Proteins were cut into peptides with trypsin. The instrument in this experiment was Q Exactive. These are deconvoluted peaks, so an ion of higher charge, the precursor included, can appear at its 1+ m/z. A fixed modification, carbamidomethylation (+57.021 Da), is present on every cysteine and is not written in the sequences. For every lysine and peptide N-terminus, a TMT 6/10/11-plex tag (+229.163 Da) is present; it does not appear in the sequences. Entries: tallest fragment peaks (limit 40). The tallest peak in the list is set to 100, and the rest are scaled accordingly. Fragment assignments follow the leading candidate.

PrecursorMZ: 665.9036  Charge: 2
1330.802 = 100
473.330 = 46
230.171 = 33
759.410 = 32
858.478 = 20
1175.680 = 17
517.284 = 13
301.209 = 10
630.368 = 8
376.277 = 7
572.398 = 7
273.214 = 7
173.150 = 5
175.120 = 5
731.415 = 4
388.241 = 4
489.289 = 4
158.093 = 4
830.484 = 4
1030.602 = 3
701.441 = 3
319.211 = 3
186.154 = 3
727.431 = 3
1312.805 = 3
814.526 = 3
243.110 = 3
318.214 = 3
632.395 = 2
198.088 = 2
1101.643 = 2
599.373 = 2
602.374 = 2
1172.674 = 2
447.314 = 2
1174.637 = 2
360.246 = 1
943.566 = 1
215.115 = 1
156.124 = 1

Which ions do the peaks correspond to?
230.17 (intact tag), 273.21 (a1), 301.21 (b1), 360.25 (a2), 376.28 (y1), 388.24 (b2), 473.33 (y2), 489.29 (a3), 517.28 (b3), 572.40 (y3), 602.37 (a4), 630.37 (b4), 701.44 (y4), 731.42 (a5), 759.41 (b5), 814.53 (y5), 830.48 (a6), 858.48 (b6), 943.57 (y6), 1030.60 (y7), 1330.80 (parent)

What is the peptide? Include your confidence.
1) ASELEVPK (prob. 99%)

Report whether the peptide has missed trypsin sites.
Zero missed sites.

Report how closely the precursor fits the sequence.
From the calculated m/z, 665.9028, an error of +1.3 ppm follows.

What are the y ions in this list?
y1, y2, y3, y4, y5, y6 and y7.

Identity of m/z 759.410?
m/z 759.410 is due to b5, that is, the first 5 residues (ASELE), charge 1+.